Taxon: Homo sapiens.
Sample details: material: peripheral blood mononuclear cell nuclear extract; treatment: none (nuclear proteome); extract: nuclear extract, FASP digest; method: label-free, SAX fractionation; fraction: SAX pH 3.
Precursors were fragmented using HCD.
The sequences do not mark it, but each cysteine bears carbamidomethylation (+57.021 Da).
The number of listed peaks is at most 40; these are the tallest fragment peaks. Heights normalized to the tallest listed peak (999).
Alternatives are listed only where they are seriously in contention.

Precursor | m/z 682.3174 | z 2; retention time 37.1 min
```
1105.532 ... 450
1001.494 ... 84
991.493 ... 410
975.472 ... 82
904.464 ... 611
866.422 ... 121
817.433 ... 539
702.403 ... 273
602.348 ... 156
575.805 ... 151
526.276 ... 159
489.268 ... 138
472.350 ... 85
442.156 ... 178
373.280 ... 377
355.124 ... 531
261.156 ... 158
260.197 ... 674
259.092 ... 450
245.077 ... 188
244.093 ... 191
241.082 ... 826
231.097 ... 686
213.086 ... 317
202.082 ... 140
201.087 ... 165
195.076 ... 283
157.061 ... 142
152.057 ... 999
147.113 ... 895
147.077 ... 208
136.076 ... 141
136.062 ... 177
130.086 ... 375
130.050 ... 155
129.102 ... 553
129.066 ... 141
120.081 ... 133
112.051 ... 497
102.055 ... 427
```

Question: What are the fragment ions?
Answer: y1 +K = 147.113; y2 +L = 260.197; y3 +I = 373.280; y4 +V = 472.350; y6 +DD = 702.403; y7 +D = 817.433; y8 +S = 904.464; y9 +S = 991.493; y10 +N = 1105.532; b2 +EE = 259.092; y1-H2O = 129.102; y1-NH3 = 130.086; b2-H2O = 241.082; b3-H2O = 355.124; b4-H2O = 442.156; a1 = 102.055; a2 = 231.097; int. NS = 202.082; int. EN = 244.093

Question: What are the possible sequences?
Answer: EENSSDDDVILK (0.99)